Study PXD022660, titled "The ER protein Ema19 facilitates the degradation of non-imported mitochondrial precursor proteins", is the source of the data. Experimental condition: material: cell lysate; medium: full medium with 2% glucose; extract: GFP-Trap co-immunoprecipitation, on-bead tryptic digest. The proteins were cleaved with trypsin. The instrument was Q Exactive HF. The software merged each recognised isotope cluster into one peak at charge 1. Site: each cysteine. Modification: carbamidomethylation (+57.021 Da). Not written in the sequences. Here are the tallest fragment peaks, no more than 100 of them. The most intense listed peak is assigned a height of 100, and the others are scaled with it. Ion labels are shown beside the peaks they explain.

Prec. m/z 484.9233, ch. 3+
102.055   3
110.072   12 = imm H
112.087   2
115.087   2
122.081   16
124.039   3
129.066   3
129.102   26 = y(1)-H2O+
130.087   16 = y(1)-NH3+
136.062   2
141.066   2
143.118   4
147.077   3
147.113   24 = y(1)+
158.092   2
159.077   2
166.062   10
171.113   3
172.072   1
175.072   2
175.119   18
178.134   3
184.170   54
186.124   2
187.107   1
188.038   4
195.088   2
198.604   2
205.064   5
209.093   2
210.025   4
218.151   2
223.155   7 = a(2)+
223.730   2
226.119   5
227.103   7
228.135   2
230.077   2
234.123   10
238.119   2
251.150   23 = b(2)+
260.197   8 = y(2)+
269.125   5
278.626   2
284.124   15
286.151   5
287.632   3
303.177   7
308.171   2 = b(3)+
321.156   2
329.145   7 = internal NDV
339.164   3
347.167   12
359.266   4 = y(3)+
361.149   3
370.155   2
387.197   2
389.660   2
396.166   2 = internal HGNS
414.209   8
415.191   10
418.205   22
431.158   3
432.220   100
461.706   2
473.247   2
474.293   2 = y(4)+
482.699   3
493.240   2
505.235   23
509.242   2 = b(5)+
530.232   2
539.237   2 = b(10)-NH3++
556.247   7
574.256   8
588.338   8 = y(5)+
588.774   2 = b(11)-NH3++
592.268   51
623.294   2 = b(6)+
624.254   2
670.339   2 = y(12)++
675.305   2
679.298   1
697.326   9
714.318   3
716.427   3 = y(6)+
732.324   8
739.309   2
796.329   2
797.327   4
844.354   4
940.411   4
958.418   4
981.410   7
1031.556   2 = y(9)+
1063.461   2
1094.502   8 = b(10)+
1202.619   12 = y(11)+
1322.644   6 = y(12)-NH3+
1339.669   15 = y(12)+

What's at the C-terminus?
The residue is lysine (K).

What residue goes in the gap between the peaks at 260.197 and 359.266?
The spacing of 99.069 matches valine (V), whose residue mass is 99.068.

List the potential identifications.
LHGNSNNKNDVLK
Estimated probability: 0.99
Also possible: nothing close

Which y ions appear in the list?
y1, y2, y3, y4, y5, y6, y9, y11 and y12.

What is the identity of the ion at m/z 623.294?
Ion b(6)+ is the peak at m/z 623.294: the first 6 residues (LHGNSN), charge 1+.